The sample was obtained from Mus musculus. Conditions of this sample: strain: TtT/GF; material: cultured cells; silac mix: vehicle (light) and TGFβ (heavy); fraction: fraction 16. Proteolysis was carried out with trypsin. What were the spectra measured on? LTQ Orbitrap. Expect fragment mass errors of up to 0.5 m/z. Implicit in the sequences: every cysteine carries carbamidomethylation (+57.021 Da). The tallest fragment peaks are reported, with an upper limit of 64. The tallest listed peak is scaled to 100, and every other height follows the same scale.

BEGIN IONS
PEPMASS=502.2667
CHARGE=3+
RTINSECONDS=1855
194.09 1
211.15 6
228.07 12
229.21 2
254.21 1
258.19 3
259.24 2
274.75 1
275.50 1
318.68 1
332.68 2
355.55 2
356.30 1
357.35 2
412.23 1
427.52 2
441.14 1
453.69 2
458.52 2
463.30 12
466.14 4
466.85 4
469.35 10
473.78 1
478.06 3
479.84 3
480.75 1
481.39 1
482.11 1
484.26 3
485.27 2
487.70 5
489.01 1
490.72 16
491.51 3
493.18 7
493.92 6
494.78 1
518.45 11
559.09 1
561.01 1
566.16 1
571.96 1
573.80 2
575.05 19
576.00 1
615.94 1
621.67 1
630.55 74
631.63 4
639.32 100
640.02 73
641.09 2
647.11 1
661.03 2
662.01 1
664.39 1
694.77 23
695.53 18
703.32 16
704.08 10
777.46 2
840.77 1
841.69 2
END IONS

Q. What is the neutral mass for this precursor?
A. The m/z less the proton mass (1.00728), all multiplied by 3, is 1503.778 Da.

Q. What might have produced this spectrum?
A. VQELGHGCSALVTK[Label:13C(6)]
Est. probability: 99%

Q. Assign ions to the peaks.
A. 466.14 is y4, 518.45 is y10^2+, 575.05 is y11^2+, 639.32 is y12^2+, 469.35 is y13^3+, 228.07 is b2, 630.55 is y12-18^2+, 211.15 is b2-17, 694.77 is y13-18^2+ or y13-17^2+, 703.32 is y13^2+ or b7-18